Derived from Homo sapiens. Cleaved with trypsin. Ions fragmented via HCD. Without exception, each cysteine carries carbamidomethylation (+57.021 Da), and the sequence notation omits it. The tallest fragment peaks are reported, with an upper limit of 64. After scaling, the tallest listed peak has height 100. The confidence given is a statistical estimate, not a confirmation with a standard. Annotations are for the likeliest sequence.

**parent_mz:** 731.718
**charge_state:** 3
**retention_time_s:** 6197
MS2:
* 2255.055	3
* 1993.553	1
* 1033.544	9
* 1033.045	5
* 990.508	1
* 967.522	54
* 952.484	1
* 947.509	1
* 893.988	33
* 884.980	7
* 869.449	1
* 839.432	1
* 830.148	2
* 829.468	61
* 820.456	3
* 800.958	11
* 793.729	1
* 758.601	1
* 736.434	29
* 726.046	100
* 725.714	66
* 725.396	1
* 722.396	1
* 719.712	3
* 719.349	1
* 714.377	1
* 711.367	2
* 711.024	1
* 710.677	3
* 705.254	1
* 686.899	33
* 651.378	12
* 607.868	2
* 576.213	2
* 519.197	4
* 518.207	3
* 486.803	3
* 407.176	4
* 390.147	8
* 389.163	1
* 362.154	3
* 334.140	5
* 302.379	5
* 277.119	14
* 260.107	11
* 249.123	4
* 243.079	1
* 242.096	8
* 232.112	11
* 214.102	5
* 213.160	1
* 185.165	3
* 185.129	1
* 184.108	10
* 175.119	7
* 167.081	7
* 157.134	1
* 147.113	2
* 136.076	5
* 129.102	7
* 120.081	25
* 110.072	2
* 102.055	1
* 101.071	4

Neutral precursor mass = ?
Take the m/z, subtract 1.00728, multiply what remains by 3, and you get 2192.132 Da.

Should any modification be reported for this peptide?
No, none.

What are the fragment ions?
175.119,y1 +R
486.803,y9++
607.868,y11++ +LE
651.378,y12++ +S
686.899,y13++ +A
736.434,y14++ +V
800.958,y15++ +E
829.468,y16++ +G
893.988,y17++ +E
967.522,y18++ +F
1033.045,y19++ +M
260.107,b2 +QM
407.176,b3 +F
820.456,y16-H2O++
884.980,y17-H2O++
242.096,b2-H2O
243.079,b2-NH3
389.163,b3-H2O
390.147,b3-NH3
518.207,b4-H2O
519.197,b4-NH3
576.213,b5-NH3
705.254,b6-NH3
101.071,a1
232.112,a2
725.714,p-H2O+++
726.046,p-NH3+++
157.134,int. AL-CO
185.129,int. AL
185.165,int. LV-CO
213.160,int. LV
249.123,int. FE-CO
277.119,int. FE
334.140,int. FEG
102.055,immonium E
120.081,immonium F
1033.544,y19++ isotope

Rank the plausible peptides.
QMFEGEVASLEALRSTGLVR
Conf.: near certain, 99%
Close rivals: n/a